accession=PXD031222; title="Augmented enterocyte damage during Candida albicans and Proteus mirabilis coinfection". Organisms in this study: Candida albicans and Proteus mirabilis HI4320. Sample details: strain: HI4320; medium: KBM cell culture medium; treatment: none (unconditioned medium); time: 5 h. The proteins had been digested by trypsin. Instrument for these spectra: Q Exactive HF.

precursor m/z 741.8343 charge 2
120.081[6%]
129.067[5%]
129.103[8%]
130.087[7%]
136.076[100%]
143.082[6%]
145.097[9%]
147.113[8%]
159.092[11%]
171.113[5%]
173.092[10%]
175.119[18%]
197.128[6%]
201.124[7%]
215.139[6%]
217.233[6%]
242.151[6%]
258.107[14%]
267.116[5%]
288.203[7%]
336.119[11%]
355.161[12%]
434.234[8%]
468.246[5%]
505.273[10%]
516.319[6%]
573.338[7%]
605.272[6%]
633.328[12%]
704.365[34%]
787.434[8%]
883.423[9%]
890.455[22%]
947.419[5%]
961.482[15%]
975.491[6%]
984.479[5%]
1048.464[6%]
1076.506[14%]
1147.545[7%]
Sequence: DGYADAWAQAGTTR
Posterior probability: 0.99
Formula: C63H91N19O23
Precursor error: +0.4 ppm
Share of listed intensity explained: 61%
Cleavages seen: 9 of 13
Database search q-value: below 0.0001
Source protein: Large ribosomal subunit protein uL6 (rplF, B4F1J9)
Residues: 56-69
Taxon: Proteus mirabilis
Interpreted peaks: 129.067: AG internal, 136.076: imm(Y), 159.092: imm(W), 175.119: y1, 258.107: ADA internal, 336.119: b3, 434.234: y4, 505.273: y5, 633.328: y6, 704.365: y7, 890.455: y8, 961.482: y9, 1076.506: y10, 1147.545: y11